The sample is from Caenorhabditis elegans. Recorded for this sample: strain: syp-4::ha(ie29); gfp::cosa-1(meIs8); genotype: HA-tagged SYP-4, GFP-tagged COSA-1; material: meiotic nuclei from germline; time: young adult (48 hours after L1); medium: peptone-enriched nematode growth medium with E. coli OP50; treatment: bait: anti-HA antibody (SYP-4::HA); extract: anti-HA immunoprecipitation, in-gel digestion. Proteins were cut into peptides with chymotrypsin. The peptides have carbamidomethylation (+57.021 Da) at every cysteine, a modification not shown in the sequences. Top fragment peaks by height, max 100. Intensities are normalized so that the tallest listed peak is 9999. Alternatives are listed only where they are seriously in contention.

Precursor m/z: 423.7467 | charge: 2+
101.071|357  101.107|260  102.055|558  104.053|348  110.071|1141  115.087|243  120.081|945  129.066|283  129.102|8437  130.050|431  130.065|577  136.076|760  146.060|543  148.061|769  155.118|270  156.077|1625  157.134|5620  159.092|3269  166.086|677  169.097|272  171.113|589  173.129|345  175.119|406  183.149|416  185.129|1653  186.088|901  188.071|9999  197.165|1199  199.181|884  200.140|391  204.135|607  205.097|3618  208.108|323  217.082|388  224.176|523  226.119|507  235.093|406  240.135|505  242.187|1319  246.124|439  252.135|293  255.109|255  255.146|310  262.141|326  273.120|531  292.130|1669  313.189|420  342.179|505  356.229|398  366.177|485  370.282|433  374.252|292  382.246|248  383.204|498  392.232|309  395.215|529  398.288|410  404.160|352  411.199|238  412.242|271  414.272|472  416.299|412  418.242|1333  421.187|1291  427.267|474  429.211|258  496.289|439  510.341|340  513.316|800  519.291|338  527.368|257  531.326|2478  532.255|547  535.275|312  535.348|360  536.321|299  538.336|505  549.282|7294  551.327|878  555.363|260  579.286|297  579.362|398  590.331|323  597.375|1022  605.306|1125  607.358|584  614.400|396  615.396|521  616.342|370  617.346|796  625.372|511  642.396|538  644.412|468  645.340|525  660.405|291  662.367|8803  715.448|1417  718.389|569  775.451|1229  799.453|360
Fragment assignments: 205.10 (y1); 292.13 (y2); 605.31 (y5); 718.39 (y6); 242.19 (b2); 370.28 (b3); 555.36 (b5); 642.40 (b6); 224.18 (b2-H2O); 538.34 (b5-NH3); 625.37 (b6-NH3); 313.19 (b6-NH3^2+); 101.11 (a1); 527.37 (a5); 614.40 (a6); 159.09 (imm(W))
Best hit: KLKNASW [good]
Chemical formula: C39H63N11O10
Monoisotopic mass: 845.4759 Da
Explained intensity: 15%
Cleavages seen: 5 of 6
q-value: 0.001
Species: Caenorhabditis elegans
Measured neutral mass: 845.479 Da
Order not fixed by the main ion series: N4-A5